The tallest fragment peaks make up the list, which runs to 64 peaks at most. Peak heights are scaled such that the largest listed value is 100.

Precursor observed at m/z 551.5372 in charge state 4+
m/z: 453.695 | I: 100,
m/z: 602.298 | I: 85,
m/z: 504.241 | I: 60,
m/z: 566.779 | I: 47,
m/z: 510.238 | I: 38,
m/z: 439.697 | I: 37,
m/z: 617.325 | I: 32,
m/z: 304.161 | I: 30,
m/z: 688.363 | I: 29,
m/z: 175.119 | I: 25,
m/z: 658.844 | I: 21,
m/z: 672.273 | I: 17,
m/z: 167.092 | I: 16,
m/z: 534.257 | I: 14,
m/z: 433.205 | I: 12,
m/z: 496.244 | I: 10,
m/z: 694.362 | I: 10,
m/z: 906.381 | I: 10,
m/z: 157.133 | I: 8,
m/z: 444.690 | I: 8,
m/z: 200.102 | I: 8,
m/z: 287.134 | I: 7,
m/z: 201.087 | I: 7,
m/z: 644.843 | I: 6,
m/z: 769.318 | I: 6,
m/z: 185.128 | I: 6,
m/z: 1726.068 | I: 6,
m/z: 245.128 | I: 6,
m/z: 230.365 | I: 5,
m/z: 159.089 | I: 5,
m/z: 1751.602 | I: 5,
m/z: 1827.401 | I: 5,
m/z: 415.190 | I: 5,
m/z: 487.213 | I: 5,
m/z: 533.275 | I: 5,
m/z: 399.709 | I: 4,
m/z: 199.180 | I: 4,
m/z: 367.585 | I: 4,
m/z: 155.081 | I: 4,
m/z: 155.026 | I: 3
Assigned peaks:
175.119	y1+
304.161	y2+
433.205	y3+
504.241	y4+
617.325	y5+
688.363	y6+
672.273	b5+
769.318	b6+
906.381	b7+
453.695	b7++
510.238	b8++
566.779	b9++
602.298	b10++
658.844	b11++
694.362	b12++
287.134	y2-NH3+
415.190	y3-H2O+
487.213	y4-NH3+
399.709	y7-H2O++
444.690	b7-H2O++
167.092	a1+
157.133	internal LA-CO
185.128	internal LA
200.102	internal AQ
201.087	internal AE
Top candidate: [+57.0215]-HSFNEPHILAIAQAIAEER 0.60; alternatively H[+57.0215]SFNEPHILAIAQAIAEER 0.10; alternatively another sequence or form 0.30
Positional isomers that this scan does not fully resolve.

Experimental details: This sample is of Escherichia coli origin. The proteins had been digested by trypsin. Note that the data were acquired on Q Exactive with HCD fragmentation.